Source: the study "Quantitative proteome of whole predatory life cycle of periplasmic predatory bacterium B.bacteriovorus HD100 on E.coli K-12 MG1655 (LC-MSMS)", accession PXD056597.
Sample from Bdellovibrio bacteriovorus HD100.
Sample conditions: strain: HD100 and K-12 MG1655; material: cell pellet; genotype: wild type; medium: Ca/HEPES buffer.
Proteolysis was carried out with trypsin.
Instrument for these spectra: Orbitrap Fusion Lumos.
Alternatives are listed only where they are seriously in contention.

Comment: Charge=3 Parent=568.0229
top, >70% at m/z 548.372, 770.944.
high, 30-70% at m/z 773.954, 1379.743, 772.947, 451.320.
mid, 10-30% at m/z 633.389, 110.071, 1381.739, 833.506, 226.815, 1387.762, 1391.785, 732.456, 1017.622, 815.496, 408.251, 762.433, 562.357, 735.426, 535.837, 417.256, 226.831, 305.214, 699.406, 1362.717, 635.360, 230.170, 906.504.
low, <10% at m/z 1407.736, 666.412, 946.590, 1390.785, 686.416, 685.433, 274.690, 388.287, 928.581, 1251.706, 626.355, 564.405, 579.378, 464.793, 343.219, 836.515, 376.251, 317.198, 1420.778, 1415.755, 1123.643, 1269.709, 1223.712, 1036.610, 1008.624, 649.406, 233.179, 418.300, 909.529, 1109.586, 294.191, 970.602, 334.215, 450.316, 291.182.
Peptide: [TMTpro]-TGVAVTIAHPK[TMTpro]
Confidence: 0.99
Mods: a TMTpro tag on the N-terminus and a TMTpro tag on K11
Theoretical neutral mass: 1701.0434 Da
Explained intensity: 37%
Bond coverage: 8 of 10
Organism: Bdellovibrio bacteriovorus
Observed mass: 1701.047 Da
Fragment assignments:
110.071  Imm-H
274.690  y2^2+
305.214  intact tag
343.219  y3^2+
451.320  y1
548.372  y2
562.357  b3
633.389  b4
685.433  y3
732.456  b5
815.496  b6-H2O
833.506  b6
928.581  b7-H2O
946.590  b7
970.602  y6
1017.622  b8